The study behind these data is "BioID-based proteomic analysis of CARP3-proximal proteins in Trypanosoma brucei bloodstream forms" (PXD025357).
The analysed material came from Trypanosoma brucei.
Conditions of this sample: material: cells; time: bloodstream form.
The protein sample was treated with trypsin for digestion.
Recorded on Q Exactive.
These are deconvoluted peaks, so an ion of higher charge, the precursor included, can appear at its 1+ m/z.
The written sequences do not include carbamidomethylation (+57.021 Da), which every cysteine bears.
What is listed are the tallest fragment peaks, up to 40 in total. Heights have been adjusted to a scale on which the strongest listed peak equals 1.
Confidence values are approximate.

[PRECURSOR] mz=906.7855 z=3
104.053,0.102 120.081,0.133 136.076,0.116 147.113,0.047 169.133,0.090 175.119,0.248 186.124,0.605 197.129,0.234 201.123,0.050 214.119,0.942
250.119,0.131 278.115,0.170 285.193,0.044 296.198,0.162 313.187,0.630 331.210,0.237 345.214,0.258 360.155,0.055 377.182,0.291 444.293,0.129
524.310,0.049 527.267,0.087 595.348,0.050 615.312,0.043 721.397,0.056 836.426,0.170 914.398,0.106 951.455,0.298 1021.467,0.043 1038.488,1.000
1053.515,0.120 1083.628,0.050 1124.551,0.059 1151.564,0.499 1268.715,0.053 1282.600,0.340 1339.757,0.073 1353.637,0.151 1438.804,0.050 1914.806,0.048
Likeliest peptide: NVVPVVLDAGTDNAAMLSDDNYIGVR
Estimated confidence: 0.90
Lower-ranked matches: nothing close
PTMs: none | Molecular formula: C116H188N32O41S | Mass error: +0.6 ppm | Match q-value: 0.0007 | Species: Trypanosoma brucei
Fragment ions:
m/z 104.053: imm M
m/z 136.076: imm Y
m/z 169.133: internal VP-CO
m/z 175.119: y1
m/z 186.124: a2
m/z 197.129: internal VP
m/z 201.123: internal LS
m/z 214.119: b2
m/z 250.119: internal NY-CO
m/z 278.115: internal NY
m/z 285.193: a3
m/z 296.198: internal VVP
m/z 313.187: b3
m/z 331.210: y3
m/z 444.293: y4
m/z 524.310: internal PVVLD
m/z 595.348: internal PVVLDA
m/z 721.397: y6
m/z 836.426: y7
m/z 951.455: y8
m/z 1021.467: y9-NH3
m/z 1038.488: y9
m/z 1151.564: y10
m/z 1282.600: y11
m/z 1353.637: y12